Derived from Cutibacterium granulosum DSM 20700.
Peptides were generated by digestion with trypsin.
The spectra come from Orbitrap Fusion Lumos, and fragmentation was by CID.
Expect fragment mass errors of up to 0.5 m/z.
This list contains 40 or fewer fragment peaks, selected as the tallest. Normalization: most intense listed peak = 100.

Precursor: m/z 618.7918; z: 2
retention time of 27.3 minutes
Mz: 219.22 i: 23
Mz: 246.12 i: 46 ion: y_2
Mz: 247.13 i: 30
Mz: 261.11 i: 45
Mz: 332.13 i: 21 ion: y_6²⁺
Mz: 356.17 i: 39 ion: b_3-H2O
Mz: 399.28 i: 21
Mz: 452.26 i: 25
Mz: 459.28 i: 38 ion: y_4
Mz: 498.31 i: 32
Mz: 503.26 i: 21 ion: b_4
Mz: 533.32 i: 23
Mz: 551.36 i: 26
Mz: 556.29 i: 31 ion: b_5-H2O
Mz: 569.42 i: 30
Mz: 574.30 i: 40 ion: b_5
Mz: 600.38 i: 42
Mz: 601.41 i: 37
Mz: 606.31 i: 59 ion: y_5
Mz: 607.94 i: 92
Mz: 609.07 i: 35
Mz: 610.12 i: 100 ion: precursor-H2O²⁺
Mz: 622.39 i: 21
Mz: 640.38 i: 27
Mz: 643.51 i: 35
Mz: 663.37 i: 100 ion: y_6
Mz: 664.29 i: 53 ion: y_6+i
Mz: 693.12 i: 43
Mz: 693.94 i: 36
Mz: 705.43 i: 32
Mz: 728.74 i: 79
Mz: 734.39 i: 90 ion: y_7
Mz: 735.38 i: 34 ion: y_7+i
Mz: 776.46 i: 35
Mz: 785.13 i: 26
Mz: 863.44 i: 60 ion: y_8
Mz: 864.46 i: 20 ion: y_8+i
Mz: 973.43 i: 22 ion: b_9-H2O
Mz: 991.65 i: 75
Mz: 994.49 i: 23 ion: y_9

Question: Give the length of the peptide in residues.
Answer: 11 residues.

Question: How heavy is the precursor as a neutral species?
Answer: 1235.569 Da [(m/z − 1.00728) × 2].

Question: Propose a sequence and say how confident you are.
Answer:
1. ELMEAGM(+15.99)NVAR | confident

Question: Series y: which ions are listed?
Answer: y2, y4, y5, y6, y7, y8 and y9.

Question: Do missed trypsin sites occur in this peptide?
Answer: No missed sites.

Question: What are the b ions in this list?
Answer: b4 and b5.